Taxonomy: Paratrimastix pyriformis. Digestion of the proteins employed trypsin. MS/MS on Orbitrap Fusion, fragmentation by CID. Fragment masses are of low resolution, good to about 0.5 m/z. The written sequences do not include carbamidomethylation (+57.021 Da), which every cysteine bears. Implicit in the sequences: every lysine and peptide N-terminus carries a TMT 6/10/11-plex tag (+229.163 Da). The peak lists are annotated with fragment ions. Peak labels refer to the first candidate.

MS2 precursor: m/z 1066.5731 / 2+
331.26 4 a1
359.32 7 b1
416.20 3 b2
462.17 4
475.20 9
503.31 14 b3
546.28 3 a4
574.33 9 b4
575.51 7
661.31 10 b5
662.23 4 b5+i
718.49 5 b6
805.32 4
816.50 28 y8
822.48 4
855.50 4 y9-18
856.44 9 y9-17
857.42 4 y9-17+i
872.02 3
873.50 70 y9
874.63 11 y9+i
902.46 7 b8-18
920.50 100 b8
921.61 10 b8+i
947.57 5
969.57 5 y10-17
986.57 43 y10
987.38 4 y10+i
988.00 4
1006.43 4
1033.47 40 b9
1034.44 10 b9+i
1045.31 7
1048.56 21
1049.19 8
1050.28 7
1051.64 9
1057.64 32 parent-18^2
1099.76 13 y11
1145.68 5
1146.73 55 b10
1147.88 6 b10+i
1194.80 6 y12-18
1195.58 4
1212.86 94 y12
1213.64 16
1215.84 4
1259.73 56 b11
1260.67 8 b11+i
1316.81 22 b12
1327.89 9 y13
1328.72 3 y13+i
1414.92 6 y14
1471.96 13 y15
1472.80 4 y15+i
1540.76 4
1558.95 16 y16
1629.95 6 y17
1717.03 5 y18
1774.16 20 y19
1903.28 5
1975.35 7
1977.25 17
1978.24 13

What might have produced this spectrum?
EGSASGSDLILGPGSLSLSR
Est. probability: 99%

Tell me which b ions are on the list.
b1, b2, b3, b4, b5, b6, b8, b9, b10, b11 and b12.

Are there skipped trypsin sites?
None.

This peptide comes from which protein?
HECT E3 ubiquitin ligase (PAPYR_11101, A0ABQ8U8Q8), residues 506 to 525 (shared; other genes: 1).